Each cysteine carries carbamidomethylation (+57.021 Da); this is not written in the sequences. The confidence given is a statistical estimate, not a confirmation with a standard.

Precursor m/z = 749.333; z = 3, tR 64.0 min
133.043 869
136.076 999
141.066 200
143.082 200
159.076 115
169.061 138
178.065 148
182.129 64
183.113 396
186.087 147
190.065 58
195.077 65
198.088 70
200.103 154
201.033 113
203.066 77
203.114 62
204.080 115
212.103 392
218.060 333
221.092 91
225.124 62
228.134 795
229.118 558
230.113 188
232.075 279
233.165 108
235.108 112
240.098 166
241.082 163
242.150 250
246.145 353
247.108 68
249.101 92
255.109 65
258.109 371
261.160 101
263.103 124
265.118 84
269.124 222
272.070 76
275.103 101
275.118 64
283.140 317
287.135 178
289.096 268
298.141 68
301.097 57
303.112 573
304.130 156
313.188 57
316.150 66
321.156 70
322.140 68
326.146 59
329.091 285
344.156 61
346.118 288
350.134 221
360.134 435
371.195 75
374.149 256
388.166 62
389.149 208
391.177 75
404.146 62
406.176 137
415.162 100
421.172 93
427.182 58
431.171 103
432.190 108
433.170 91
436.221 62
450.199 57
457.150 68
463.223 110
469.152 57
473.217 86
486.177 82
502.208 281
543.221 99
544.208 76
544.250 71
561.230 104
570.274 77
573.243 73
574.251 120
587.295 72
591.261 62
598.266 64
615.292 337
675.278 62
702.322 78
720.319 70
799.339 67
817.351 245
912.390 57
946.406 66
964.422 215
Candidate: AACAQLSDFLQEYGTQGCQV (high, 99%)
Mods: only the fixed ones; Molecular formula: C94H144N26O34S2; Theoretical neutral mass: 2244.9780 Da; Share of listed intensity explained: 53%; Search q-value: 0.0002; Species: Equus caballus; Neutral mass: 2244.977 Da; Order not shown by the fragments: L10-E12, Y13-T15, Q16-G17, Q19-V20
Marked peaks: {"imm C(cam)": 133.043, "imm Y": 136.076, "b2": 143.082, "y2-H2O": 228.134, "y2-NH3": 229.118, "y2": 246.145, "internal-GTQ-H2O": 269.124, "a3": 275.118, "internal-GTQ": 287.135, "internal-LSD-H2O": 298.141, "b3": 303.112, "internal-YGT-H2O": 304.130, "internal-AQL": 313.188, "internal-LSD": 316.150, "internal-YGT": 322.140, "internal-GTQG": 344.156, "internal-QGC": 346.118, "internal-SDF": 350.134, "internal-CAQ": 360.134, "internal-LQE": 371.195, "b4": 374.149, "y3-H2O": 388.166, "y3-NH3": 389.149, "y3": 406.176, "internal-QEY": 421.172, "internal-ACAQ": 431.171, "internal-YGTQ": 450.199, "internal-CAQL": 473.217, "b5": 502.208, "a6": 587.295, "y5": 591.261, "b6-NH3": 598.266, "b6": 615.292, "y6-NH3": 675.278, "b7": 702.322, "b8-H2O": 799.339, "b8": 817.351, "y8": 912.390, "b9-H2O": 946.406, "b9": 964.422}

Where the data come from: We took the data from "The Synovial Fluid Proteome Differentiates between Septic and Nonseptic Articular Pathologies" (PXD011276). The material is from Equus caballus. Sample conditions: material: synovial fluid; health: healthy; collection: post mortem, abattoir; extract: ProteoMiner low-abundance protein enrichment, on-bead tryptic digest. Protease for the digest: trypsin. Measured on Q Exactive.